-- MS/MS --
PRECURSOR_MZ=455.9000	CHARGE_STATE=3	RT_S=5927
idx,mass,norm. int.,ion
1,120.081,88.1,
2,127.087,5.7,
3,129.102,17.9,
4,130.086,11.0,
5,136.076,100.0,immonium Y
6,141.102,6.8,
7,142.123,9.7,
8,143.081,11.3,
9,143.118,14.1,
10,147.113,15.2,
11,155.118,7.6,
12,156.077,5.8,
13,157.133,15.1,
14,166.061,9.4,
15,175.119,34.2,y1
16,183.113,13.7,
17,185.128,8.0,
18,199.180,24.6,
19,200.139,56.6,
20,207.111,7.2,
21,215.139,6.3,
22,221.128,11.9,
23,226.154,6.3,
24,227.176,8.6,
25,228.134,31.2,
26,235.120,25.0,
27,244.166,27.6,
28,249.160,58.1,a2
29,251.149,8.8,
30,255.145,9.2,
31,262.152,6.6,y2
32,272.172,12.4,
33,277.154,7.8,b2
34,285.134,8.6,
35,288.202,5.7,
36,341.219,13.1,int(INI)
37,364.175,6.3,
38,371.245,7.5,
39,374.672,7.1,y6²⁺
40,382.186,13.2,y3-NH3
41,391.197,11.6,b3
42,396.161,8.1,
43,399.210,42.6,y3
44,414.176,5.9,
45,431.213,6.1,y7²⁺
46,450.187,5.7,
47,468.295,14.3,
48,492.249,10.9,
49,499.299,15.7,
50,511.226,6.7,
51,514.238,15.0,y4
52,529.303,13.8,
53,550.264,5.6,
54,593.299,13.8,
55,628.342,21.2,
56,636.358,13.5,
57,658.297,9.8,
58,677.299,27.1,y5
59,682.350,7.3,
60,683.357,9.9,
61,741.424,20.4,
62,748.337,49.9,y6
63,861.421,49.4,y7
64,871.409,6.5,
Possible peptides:
1) YINILAYDHSR as its M+1 isotope 0.85
2) anything else 0.15
Modifications: none
Share of listed intensity explained: 39%
Bond coverage: 9 of 10
Protein's organism: Homo sapiens
Measured neutral mass: 1364.678 Da (M+1 peak)
Order taken from the database: Y1-I2

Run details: Derived from Homo sapiens. Recorded for this sample: run type: fraction series; strain: HEK293; material: cells; dose: 250 µg peptide; fraction: 06. Proteolytic enzyme: trypsin. Dissociation method: HCD.